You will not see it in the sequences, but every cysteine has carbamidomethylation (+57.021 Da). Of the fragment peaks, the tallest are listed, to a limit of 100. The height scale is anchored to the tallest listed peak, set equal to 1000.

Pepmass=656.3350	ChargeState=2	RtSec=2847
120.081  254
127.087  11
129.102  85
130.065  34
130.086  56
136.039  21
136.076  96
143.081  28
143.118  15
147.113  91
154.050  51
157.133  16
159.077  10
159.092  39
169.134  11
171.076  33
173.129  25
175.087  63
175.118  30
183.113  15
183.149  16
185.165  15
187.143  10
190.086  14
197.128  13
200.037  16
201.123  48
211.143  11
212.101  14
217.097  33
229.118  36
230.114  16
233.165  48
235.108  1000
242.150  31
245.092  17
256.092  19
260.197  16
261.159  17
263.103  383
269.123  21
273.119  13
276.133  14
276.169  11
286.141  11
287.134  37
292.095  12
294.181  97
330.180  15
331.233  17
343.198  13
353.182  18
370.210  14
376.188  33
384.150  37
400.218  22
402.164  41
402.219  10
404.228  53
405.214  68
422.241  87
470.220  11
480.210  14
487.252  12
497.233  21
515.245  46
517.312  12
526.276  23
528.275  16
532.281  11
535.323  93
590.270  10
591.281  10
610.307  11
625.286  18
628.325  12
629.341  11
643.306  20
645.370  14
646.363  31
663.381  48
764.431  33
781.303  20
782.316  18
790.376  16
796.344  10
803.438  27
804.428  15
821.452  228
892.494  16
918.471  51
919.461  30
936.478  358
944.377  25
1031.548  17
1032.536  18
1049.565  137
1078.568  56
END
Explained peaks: 147.113 = y1 +K; 294.181 = y2 +F; 422.241 = y3 +Q; 535.323 = y4 +L; 663.381 = y5 +Q; 764.431 = y6 +T; 821.452 = y7 +G; 936.478 = y8 +D; 1049.565 = y9 +L; 263.103 = b2 +DF; 376.188 = b3 +L; 129.102 = y1-H2O; 130.086 = y1-NH3; 276.169 = y2-H2O; 404.228 = y3-H2O; 405.214 = y3-NH3; 517.312 = y4-H2O; 803.438 = y7-H2O; 804.428 = y7-NH3; 918.471 = y8-H2O; 1031.548 = y9-H2O; 1032.536 = y9-NH3; 245.092 = b2-H2O; 235.108 = a2; 159.077 = int GT; 201.123 = int LD-CO; 212.101 = int TQ-H2O; 229.118 = int LD; 230.114 = int TQ; 233.165 = int FL-CO; 242.150 = int QL; 261.159 = int FL; 269.123 = int GTQ-H2O; 276.133 = int QF; 286.141 = int LDG; 287.134 = int GTQ; 343.198 = int TQL; 370.210 = int QLQ; 400.218 = int GTQL; 402.164 = int DGTQ; 120.081 = imm(F)
Proposed peptide: DFLDGTQLQFK (confidence 0.99)
Mods: none | Molecular formula: C60H90N14O19 | Monoisotopic mass: 1310.6507 Da | Precursor mass error: +3.6 ppm | Matched intensity: 75% | Source protein: Probable glucan 1,3-beta-glucosidase A (OLEA9_A051307, A0A8S0TCS7) | Location: 61-71

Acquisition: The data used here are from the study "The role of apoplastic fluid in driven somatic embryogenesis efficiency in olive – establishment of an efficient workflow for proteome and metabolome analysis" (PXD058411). The sample originates from Olea europaea subsp. europaea. Conditioned medium centrifuged, filtered (0.45/0.22 µm), lyophilized, TCA/acetone precipitated (or loaded directly), S-Trap trypsin digestion, C18 StageTip cleanup; nanoLC on 50 cm C18, 90 min gradient, Orbitrap Exploris 240 positive DDA top20 HCD. Proteolytic enzyme: trypsin. Instrument: Orbitrap Exploris 240.